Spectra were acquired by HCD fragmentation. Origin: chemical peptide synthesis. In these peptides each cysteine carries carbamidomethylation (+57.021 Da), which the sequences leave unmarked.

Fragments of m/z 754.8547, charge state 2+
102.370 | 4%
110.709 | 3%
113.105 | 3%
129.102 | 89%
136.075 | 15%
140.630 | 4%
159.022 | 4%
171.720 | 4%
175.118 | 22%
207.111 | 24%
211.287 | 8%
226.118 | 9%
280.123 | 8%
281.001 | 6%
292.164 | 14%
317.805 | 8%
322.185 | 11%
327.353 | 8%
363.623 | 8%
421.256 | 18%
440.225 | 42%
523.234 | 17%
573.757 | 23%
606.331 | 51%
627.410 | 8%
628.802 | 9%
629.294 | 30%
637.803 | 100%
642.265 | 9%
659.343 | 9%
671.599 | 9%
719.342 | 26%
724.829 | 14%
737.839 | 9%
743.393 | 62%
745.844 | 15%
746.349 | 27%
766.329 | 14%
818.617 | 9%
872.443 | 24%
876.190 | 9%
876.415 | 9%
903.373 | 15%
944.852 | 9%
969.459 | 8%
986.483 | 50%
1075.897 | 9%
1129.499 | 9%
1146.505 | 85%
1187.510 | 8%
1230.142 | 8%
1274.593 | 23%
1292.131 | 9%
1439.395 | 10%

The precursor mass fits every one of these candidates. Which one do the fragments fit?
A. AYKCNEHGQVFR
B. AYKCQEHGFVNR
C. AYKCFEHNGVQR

AYKCNEHGQVFR (A). b and y ion matches: 16 for A, 8 for B and 8 for C.

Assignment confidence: very strong
Peak annotations:
imm. Y 136.075
y1 175.118
a2 207.111
internal YK 292.164
y2 322.185
y3 421.256
b4 523.234
y9 2+ 573.757
y5 606.331
y10-H2O 2+ 628.802
y10-NH3 2+ 629.294
y10 2+ 637.803
y11 2+ 719.342
y6 743.393
precursor-H2O 2+ 745.844
precursor-NH3 2+ 746.349
b6 766.329
y7 872.443
b7 903.373
y8-NH3 969.459
y8 986.483
y9-NH3 1129.499
y9 1146.505
b10 1187.510
y10 1274.593